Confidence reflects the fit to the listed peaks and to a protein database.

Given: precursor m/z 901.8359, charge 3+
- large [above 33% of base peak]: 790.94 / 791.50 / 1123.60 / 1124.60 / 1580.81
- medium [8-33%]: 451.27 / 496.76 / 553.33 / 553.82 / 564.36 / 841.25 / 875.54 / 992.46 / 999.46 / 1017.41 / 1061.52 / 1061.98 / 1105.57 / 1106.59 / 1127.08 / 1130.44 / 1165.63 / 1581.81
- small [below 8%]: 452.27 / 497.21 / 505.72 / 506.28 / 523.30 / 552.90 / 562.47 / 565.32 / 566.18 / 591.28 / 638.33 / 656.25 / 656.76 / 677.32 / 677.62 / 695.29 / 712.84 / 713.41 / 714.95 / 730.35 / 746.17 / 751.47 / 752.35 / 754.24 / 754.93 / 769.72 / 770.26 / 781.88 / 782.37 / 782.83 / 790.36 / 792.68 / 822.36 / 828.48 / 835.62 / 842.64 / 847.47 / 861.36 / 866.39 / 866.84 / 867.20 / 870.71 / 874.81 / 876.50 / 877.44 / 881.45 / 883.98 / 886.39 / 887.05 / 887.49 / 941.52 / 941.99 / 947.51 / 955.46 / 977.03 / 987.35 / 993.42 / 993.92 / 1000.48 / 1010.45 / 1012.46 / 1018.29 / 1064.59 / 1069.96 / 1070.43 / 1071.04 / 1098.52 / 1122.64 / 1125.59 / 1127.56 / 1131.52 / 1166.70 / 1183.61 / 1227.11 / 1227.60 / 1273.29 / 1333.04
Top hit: (tmtpro)-AFDISATIPPDSWYGTLLK(tmtpro) (99%)
PTMs: a TMTpro tag on the N-terminus and a TMTpro tag on K19; Elemental formula: C115[13C]14H197N23[15N]4O35; Mass error: +1.6 ppm; Bonds covered: 7 of 18; From protein: Ferrous iron transport permease EfeU (KY5_2275, A0A291Q725); Order not shown by the fragments: A1-F2, S5-T7, P9-L17
Labelled peaks:
ion	m/z
y1	451.27
y2	564.36
y11	1580.81
y11++	790.94
y12++	847.47
y15++	977.03
b2	523.30
b3	638.33
b7	1010.45
b8	1123.60
b18++	1127.08
b7-H2O	992.46
b8-H2O	1105.57
b17-H2O++	1061.52
y1 isotope	452.27
y2 isotope	565.32
b7-H2O isotope	993.42
b8-H2O isotope	1106.59
b8 isotope	1124.60
y11 isotope	1581.81

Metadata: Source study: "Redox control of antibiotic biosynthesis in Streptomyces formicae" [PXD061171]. Organism(s): Streptomyces formicae. The digest was prepared with trypsin. Spectra were recorded on Orbitrap Eclipse using CID fragmentation. Fragments were measured at unit resolution, so match them within 0.5 m/z.